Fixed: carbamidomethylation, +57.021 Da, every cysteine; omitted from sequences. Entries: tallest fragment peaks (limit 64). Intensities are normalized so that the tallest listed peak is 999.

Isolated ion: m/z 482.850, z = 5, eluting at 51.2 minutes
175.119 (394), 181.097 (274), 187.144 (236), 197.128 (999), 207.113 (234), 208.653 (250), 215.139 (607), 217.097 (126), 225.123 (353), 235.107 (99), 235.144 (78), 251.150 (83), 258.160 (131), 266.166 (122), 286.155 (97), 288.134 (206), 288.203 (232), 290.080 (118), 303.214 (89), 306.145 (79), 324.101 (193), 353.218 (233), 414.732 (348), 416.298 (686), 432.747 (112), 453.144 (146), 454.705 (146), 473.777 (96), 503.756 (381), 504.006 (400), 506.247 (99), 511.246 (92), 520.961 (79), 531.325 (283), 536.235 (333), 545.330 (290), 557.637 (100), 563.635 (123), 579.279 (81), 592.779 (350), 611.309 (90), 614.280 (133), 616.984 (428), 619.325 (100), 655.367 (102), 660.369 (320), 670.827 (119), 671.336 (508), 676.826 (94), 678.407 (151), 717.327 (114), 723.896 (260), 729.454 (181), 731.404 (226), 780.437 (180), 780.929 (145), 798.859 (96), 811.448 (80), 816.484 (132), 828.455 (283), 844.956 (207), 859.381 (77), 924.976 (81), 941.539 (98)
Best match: ELGVYCEIHRPDLPAEDIRK
Assignment confidence: near certain, 99%
PTMs: only the fixed ones
Formula: C105H168N30O33S
Calculated mass: 2409.2111 Da
Intensity explained: 46%
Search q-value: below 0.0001
Taxon: Myxococcus xanthus
Neutral mass: 2409.214 Da
Marked peaks:
y3++	208.65
a2+	215.14
b2-H2O+	225.12
int. IH	251.15
y4++	266.17
int. CE	290.08
y2+	303.21
int. YC	324.10
y7++	414.73
y3+	416.30
int. YCE	453.14
int. HRPD	506.25
y4+	531.33
y14+++	563.64
y15+++	616.98
y11++	655.37
y5+	660.37
y16+++	671.34
y12++	723.90
y6+	731.40
y13++	780.44
y7+	828.46
y14++	844.96
y15++	924.98
y8+	941.54

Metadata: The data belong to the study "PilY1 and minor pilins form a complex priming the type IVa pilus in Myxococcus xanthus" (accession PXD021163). Organism of origin: Myxococcus xanthus DK 1622. Sample details: strain: DK1622 derivative. The peptides result from digestion with trypsin. MS/MS acquired on Q Exactive.